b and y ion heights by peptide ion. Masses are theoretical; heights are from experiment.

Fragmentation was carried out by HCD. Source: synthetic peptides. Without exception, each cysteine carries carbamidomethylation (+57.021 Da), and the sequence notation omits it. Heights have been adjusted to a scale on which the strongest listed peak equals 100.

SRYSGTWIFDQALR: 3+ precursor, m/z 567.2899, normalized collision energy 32
175.119/9.0 y1
288.203/4.0 y2
359.240/7.0 y3
375.201/3.0 y6^2
419.696/3.0 b7^2
487.299/33.0 y4
551.257/4.0 b5
602.326/42.0 y5
607.285/2.0 b10^2
652.305/27.0 b6
749.394/100.0 y6
838.384/64.0 b7
862.478/17.0 y7
951.468/16.0 b8
1048.557/1.0 y8
1098.537/1.0 b9

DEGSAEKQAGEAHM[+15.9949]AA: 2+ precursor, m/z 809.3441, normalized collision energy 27
308.127/20.0 y3
445.186/20.0 y4
516.224/20.0 y5
589.210/10.0 b6
655.784/50.0 b13^2
687.309/40.0 y14^2
702.288/20.0 y7
729.302/100.0 b14^2
751.831/30.0 y15^2
764.820/60.0 b15^2
773.325/20.0 y8
845.364/10.0 b8
901.383/10.0 y9
916.401/10.0 b9
1029.478/10.0 y10
1102.465/10.0 b11
1173.502/10.0 b12

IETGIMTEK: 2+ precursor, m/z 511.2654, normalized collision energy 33
147.113/59.0 y1
243.134/31.0 b2
377.203/26.0 y3
508.244/25.0 y4
678.349/22.0 y6
779.397/100.0 y7
908.439/31.0 y8

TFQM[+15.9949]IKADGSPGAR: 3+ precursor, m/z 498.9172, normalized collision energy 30
175.119/14.1 y1
200.619/40.6 y4^2
244.135/4.7 y5^2
249.123/35.9 b2
303.178/15.6 y3
377.182/7.8 b3
383.202/6.2 b6^2
400.230/79.7 y4
429.725/26.6 y9^2
486.267/12.5 y10^2
487.262/9.4 y5
524.217/10.9 b4
544.284/46.9 y6
559.785/60.9 y11^2
623.814/100.0 y12^2
637.301/4.7 b5
659.311/32.8 y7
697.348/40.6 y13^2
730.348/50.0 y8
858.443/17.2 y9
971.527/9.4 y10

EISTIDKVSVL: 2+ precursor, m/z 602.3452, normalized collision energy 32
132.102/81.0 y1
231.170/44.0 y2
243.134/68.0 b2
330.166/15.0 b3
387.242/8.0 y7^2
660.393/83.0 y6
773.477/45.0 y7
787.420/10.0 b7
874.524/23.0 y8
886.488/17.0 b8
961.556/100.0 y9
973.520/65.0 b9
1072.589/15.0 b10

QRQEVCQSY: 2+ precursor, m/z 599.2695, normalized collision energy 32
182.081/50.0 y1
269.113/46.0 y2
271.638/3.0 b4^2
285.167/9.0 b2
321.172/10.0 b5^2
397.172/4.0 y3
401.187/12.0 b6^2
413.226/4.0 b3
465.217/6.0 b7^2
508.733/9.0 b8^2
542.268/57.0 b4
557.202/9.0 y4
641.337/100.0 b5
801.367/53.0 b6
929.426/50.0 b7
1016.458/16.0 b8
1069.473/2.0 y8

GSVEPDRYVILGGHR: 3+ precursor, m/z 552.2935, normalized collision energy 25
145.061/1.0 b2
175.119/3.0 y1
244.129/4.0 b3
270.156/10.0 y5^2
326.698/6.0 y6^2
369.199/7.0 y3
373.172/9.0 b4
426.221/47.0 y4
452.712/3.0 b8^2
502.246/13.0 b9^2
535.815/2.0 y9^2
539.305/32.0 y5
558.788/13.0 b10^2
615.330/5.0 b11^2
641.854/100.0 y11^2
652.389/19.0 y6
706.376/40.0 y12^2
755.910/15.0 y13^2
904.416/6.0 b8
1003.484/18.0 b9
1116.568/15.0 b10